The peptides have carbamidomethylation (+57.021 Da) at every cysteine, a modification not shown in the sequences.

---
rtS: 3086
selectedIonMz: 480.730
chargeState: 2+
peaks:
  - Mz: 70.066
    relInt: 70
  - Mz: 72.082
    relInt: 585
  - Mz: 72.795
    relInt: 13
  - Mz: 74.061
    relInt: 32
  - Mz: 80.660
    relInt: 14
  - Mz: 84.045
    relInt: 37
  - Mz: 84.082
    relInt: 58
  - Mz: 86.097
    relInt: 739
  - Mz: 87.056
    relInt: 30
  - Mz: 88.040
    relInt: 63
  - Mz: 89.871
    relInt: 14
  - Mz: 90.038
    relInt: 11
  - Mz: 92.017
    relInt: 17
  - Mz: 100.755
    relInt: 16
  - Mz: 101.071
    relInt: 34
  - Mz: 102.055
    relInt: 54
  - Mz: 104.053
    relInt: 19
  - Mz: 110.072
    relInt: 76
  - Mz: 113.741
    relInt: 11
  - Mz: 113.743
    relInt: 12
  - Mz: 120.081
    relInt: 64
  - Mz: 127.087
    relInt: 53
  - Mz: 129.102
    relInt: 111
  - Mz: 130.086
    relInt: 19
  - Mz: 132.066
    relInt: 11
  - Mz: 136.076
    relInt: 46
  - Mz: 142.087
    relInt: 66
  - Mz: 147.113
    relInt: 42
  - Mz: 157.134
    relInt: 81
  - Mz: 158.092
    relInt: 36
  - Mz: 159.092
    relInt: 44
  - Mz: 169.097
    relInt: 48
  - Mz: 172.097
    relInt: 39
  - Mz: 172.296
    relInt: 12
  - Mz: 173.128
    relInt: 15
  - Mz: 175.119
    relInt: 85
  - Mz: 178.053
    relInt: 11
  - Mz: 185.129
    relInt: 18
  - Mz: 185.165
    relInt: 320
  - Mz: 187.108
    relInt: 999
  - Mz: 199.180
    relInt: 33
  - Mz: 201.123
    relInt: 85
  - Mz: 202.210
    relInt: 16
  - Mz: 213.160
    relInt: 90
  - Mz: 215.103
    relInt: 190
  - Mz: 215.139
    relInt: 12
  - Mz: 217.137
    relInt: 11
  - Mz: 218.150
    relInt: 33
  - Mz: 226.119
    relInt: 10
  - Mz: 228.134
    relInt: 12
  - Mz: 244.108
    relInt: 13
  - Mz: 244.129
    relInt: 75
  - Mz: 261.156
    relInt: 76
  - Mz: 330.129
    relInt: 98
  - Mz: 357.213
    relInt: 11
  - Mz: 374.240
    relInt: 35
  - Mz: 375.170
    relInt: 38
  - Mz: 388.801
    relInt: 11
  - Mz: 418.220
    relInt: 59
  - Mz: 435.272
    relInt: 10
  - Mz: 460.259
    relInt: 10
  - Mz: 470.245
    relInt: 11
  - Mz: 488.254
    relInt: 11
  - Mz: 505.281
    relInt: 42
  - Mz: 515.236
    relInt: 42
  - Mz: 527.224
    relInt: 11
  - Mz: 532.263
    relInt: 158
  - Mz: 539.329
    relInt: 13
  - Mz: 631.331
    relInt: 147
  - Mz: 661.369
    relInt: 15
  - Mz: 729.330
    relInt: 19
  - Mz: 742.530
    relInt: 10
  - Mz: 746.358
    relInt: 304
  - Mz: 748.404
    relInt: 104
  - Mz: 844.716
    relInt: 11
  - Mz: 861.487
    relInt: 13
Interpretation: DVDVNGWR
Estimated confidence: 0.95
Elemental formula: C41H61N13O14 | Precursor neutral mass: 959.445 Da
Interpreted peaks: 175.12 y1, 418.22 y3, 532.26 y4, 631.33 y5, 746.36 y6, 215.10 b2, 330.13 b3, 158.09 y1-NH3, 515.24 y4-NH3, 729.33 y6-NH3, 88.04 a1, 187.11 a2, 244.11 int. GW, 72.08 imm(V), 87.06 imm(N), 159.09 imm(W)

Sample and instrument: Proteins were subjected to digestion with trypsin. Instrument: Q Exactive.